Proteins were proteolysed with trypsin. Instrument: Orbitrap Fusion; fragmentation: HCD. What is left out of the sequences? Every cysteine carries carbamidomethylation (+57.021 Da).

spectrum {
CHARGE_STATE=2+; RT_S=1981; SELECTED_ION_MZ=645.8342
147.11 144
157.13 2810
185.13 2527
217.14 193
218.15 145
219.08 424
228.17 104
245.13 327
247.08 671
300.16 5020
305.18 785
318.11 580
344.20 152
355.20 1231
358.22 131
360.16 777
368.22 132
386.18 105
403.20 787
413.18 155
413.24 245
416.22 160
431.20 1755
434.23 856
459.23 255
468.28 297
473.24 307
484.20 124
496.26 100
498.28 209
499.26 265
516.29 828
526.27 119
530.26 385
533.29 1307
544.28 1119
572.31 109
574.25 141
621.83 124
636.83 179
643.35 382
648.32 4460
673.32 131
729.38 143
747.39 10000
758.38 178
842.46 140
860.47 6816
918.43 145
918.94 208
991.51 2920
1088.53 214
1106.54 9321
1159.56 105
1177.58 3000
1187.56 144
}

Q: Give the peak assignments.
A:
y_1+ +K: 147.11
y_2+ +A: 218.15
y_3+ +S: 305.18
y_4+ +E: 434.23
y_5+ +V: 533.29
y_6+ +D: 648.32
y_7+ +V: 747.39
y_8+ +L: 860.47
y_9+ +M: 991.51
y_9++: 496.26
y_10+ +D: 1106.54
y_11+ +A: 1177.58
b_2+ +LA: 185.13
b_3+ +D: 300.16
b_4+ +M: 431.20
b_5+ +L: 544.28
b_6+ +V: 643.35
b_7+ +D: 758.38
y_4-H2O+: 416.22
y_7-H2O+: 729.38
y_8-H2O+: 842.46
y_10-H2O+: 1088.53
y_11-H2O+: 1159.56
b_4-H2O+: 413.18
b_5-H2O+: 526.27
a_2+: 157.13
a_4+: 403.20
a_5+: 516.29
p-H2O++: 636.83
internal ML-CO: 217.14
internal DM-CO: 219.08
internal ML: 245.13
internal DM: 247.08
internal ADM: 318.11
internal MLV: 344.20
internal DML: 360.16
internal DMLV: 459.23

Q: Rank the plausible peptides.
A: LADMLVDVESAK
ID confidence: confident

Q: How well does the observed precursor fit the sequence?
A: We calculate m/z 645.8341, so the error is +0.1 ppm.